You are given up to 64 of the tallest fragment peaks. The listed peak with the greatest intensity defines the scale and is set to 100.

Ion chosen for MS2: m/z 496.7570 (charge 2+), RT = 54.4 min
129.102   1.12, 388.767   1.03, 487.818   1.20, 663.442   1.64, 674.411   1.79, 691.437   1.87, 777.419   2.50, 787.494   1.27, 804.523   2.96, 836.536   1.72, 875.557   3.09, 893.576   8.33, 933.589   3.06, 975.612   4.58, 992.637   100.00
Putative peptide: NTGDIMTLK, low
Neutral mass: 991.499 Da
Fragment ions:
- 129.102: y1-H2O
- 777.419: y7

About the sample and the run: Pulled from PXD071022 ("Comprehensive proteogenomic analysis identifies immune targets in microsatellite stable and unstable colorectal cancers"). The sample originates from Homo sapiens. Proteolytic digestion was not part of the sample preparation. The mass spectrometer was Orbitrap Ascend.